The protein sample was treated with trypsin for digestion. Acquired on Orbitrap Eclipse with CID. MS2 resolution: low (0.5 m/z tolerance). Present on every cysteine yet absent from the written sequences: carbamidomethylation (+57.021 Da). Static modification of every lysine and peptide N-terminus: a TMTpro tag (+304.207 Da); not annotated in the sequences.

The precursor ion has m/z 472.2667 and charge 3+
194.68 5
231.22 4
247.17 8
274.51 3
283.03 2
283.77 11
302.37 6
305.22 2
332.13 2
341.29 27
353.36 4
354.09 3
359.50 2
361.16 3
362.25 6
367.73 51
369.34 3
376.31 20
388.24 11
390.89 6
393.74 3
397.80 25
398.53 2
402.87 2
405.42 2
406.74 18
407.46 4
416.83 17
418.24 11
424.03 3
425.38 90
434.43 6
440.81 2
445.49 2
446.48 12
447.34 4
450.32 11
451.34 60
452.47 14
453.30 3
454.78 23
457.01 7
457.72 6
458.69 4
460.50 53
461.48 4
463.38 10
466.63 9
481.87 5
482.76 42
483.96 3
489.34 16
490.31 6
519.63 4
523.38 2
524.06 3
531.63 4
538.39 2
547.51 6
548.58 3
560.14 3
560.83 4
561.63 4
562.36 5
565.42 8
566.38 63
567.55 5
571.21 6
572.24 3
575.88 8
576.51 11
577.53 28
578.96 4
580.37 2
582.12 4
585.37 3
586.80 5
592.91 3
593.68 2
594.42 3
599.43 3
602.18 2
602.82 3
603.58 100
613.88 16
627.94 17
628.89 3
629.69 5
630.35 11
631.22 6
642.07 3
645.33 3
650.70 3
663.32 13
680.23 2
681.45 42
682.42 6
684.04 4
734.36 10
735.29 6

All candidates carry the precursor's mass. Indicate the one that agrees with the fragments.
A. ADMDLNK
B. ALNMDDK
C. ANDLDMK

Candidate B, ALNMDDK.

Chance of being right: 99%
Explained peaks: b_5++ (425.38); y_2+ (566.38); y_1+ (451.34); b_4++ (367.73); y_3+ (681.45); b_6++ (482.76); y_3++ (341.29); y_4-H2O++ (397.80); y_5-H2O++ (454.78); b_1+ (376.31); y_4++ (406.74); b_2+ (489.34); y_1+ M+1 (452.47); y_2++ (283.77); b_4+ (734.36); prec-H2O+++ (466.63); y_3+ M+1 (682.42); b_4+ M+1 (735.29); b_2+ M+1 (490.31); y_2+ M+1 (567.55)